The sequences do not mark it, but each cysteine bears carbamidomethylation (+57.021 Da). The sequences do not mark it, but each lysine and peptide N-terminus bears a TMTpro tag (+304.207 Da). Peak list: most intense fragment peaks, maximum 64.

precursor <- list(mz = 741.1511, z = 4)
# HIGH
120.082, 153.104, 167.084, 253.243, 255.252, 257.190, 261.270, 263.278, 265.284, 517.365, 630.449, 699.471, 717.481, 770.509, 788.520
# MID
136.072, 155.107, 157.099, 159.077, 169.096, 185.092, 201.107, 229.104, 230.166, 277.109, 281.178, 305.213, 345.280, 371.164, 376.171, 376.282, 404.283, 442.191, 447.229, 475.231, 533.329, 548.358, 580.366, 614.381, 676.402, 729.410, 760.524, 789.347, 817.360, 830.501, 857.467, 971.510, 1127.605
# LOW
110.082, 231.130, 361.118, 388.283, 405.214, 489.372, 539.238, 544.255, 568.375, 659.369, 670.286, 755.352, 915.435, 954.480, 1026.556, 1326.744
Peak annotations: 614.381 is y(2) +KY, 729.410 is y(3) +D, 857.467 is y(4) +Q, 971.510 is y(5) +N, 1127.605 is y(7) +GV, 404.283 is b(1) +V, 517.365 is b(2) +I, 630.449 is b(3) +I, 717.481 is b(4) +S, 788.520 is b(5) +A, 1326.744 is b(11), 954.480 is y(5)-NH3, 699.471 is b(4)-H2O, 770.509 is b(5)-H2O, 376.282 is a(1), 489.372 is a(2), 760.524 is a(5), 376.171 is internal PMF, 442.191 is internal PSADA, 120.082 is imm(F), 305.213 is cleaved tag
Putative IDs:
1) VIISAPSADAPMFVMGVNQDKY, 0.99
PTMs: only the fixed ones | Formula: C121[13C]14H215N27[15N]4O38S2 | Calculated monoisotopic mass: 2960.5637 Da | Intensity explained: 32% | Observed mass: 2960.575 Da | Cleavage: one end was not made by the enzyme | Residues whose order the peaks leave open: P6-P11, M12-M15, G16-V17, K21-Y22

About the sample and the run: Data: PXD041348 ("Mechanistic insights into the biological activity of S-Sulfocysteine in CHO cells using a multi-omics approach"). The biological source of the sample is Cricetulus griseus. The sample: run type: fraction series; strain: CHO-K1 GS; material: cells; extract: tryptic peptides, high pH reversed-phase fraction; fraction: fraction 4. Peptides were produced with trypsin as the protease. What were the spectra measured on? timsTOF Pro.